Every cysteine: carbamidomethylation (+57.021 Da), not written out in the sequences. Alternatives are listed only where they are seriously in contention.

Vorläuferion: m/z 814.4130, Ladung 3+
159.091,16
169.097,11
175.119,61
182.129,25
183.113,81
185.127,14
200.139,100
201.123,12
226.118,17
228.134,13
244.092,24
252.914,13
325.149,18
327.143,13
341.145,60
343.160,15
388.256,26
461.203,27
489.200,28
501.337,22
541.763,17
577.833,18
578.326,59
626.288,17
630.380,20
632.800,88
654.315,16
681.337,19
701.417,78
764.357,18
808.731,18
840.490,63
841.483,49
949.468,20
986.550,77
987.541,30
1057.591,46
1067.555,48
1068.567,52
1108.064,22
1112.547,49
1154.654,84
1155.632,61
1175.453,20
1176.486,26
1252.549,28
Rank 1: QVDYINAHGTSTPAGDIAEIAAVK - 0.90
Precursor mass error: -2.6 ppm
Intensity explained: 40%
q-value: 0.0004
Taxon: Pseudomonas aeruginosa
Residues the ladder does not order: Q1-V2, Y4-T12, G15-I17, A21-K24
Annotated peaks: y4 388.26, y5 +I 501.34, y6 +E 630.38, y7 +A 701.42, y10 +GDI 986.55, y11 +A 1057.59, y12 +P 1154.65, y12 2+ 577.83, b2 +QV 228.13, b3 +D 343.16, b3-H2O 325.15, b4-NH3 489.20, a2 200.14, precursor-NH3 3+ 808.73, int(PAG) 226.12, int(AGD) 244.09, int(PAGD) 341.15

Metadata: Sample from Pseudomonas aeruginosa PAO1. The digestion used trypsin. The instrument in this experiment was Q Exactive.